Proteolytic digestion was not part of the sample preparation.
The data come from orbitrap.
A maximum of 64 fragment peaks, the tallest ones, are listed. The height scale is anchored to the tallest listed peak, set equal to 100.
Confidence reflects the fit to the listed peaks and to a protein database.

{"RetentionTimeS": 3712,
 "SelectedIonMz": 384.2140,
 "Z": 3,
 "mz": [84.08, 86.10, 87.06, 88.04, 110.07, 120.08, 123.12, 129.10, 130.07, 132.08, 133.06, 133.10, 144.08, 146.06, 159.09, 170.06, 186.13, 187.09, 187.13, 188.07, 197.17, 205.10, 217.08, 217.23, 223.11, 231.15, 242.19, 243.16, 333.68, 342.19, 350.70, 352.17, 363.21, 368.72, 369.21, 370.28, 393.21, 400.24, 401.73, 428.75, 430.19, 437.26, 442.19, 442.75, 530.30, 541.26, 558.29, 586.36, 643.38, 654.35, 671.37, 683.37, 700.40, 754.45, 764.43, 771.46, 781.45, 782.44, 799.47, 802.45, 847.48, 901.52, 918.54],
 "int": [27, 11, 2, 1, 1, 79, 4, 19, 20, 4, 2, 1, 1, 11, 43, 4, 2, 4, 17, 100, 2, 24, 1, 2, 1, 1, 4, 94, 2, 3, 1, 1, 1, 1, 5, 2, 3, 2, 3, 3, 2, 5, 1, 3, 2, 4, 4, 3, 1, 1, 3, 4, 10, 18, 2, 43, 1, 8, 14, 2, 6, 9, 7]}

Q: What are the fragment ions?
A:
205.10,y(1)
352.17,y(2)
242.19,b(2)
370.28,b(3)
586.36,b(5)
700.40,b(6)
350.70,b(6)^2
799.47,b(7)
400.24,b(7)^2
187.09,y(1)-H2O
683.37,b(6)-NH3
342.19,b(6)-NH3^2
782.44,b(7)-NH3
430.19,int(TDNV)
84.08,immonium K-NH3
86.10,immonium L/I
87.06,immonium N
88.04,immonium D
120.08,immonium F
159.09,immonium W

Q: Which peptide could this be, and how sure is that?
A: KLKTDNVFW [firm]

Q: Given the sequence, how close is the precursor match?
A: The calculated value is m/z 384.2134, and the resulting error is +1.7 ppm.

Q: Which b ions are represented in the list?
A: b2, b3, b5, b6 and b7.